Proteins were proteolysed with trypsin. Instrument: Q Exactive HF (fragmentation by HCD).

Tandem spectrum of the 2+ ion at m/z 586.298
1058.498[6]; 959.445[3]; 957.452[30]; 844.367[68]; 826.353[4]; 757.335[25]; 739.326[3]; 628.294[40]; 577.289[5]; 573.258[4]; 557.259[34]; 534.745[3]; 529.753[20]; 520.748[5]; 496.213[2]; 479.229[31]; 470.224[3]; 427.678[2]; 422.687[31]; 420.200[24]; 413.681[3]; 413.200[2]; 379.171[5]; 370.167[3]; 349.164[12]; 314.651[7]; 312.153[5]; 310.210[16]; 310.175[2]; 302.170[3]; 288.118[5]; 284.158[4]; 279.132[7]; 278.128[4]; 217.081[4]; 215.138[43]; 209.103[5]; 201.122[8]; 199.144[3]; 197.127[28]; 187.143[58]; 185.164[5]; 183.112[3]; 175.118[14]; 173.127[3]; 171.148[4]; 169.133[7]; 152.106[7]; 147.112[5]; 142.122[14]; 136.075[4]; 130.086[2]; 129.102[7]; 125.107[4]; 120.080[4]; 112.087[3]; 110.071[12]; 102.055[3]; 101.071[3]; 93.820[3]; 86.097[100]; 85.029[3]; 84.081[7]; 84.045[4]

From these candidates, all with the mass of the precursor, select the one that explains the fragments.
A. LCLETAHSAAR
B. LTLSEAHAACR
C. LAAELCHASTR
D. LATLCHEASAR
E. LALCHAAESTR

Candidate B. Matches among the b and y ions: 3 for A, 17 for B, 3 for C, 4 for D and 3 for E.

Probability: 0.99
Ion assignments:
* 86.097 = imm(L/I)
* 844.367 = y8
* 187.143 = a2
* 215.138 = b2
* 628.294 = y6
* 557.259 = y5
* 479.229 = y9++
* 422.687 = y8++
* 957.452 = y9
* 197.127 = b2-H2O
* 757.335 = y7
* 420.200 = y4
* 529.753 = y10++
* 310.210 = b3-H2O
* 175.118 = y1
* 110.071 = imm(H)
* 349.164 = y3
* 201.122 = int. LS
* 314.651 = y6++
* 279.132 = y5++
* 1058.498 = y10
* 577.289 = precursor-H2O++
* 379.171 = y7++
* 520.748 = y10-H2O++
* 209.103 = int. AH
* 288.118 = int. SEA
* 284.158 = int. TLS-H2O
* 217.081 = int. SE
* 84.045 = imm(E-H2O)
* 826.353 = y8-H2O
* 278.128 = y2
* 102.055 = imm(E)
* 470.224 = y9-H2O++
* 302.170 = int. TLS
* 183.112 = int. LS-H2O
* 413.681 = y8-H2O++
* 173.127 = int. LS-CO
* 370.167 = y7-H2O++
* 112.087 = imm(R-NH3)
* 739.326 = y7-H2O